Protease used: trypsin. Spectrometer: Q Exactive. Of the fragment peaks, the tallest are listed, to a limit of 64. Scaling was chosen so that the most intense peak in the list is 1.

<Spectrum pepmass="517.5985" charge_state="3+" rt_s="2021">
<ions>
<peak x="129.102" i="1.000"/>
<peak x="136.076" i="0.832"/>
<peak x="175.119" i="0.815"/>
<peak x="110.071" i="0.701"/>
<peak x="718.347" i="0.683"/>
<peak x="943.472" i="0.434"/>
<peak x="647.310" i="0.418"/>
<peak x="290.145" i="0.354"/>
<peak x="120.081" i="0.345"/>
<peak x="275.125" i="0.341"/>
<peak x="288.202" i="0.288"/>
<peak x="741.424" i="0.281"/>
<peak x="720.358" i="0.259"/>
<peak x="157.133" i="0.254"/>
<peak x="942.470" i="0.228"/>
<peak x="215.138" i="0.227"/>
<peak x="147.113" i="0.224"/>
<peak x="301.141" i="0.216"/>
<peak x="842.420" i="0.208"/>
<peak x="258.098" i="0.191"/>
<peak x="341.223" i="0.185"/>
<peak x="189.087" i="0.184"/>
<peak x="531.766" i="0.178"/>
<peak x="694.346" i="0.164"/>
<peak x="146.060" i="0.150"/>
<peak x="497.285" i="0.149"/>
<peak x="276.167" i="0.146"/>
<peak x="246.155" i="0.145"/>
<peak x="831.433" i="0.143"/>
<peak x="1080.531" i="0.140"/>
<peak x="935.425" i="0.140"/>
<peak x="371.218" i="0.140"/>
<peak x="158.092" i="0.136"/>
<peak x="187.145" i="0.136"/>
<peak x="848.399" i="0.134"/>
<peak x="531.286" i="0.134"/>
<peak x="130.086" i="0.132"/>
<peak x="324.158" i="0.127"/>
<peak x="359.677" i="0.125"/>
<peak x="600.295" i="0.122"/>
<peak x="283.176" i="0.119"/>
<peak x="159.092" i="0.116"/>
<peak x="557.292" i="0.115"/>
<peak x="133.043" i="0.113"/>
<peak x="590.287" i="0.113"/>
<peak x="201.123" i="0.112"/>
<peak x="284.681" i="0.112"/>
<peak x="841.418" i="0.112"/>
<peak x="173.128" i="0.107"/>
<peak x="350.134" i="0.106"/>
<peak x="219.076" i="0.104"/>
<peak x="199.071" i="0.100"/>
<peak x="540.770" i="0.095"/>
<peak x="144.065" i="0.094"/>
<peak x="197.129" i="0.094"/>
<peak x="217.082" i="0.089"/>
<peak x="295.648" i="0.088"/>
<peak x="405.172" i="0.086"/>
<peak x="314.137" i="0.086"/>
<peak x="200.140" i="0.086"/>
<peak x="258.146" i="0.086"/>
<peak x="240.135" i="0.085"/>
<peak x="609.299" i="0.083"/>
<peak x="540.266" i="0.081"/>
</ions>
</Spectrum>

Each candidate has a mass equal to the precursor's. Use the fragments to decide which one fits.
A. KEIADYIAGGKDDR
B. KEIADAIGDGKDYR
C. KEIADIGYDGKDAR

KEIADYIAGGKDDR (A). b and y ions matched in the spectrum: 13 for A, 4 for B and 5 for C.

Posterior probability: 99%
Explained peaks:
175.119 y(1)
290.145 y(2)
405.172 y(3)
590.287 y(5)
295.648 y(5)++
647.310 y(6)
324.158 y(6)++
718.347 y(7)
359.677 y(7)++
831.433 y(8)
258.146 b(2)
557.292 b(5)
720.358 b(6)
158.092 y(1)-NH3
240.135 b(2)-H2O
540.266 b(5)-NH3
350.134 ADY internal
136.076 immonium Y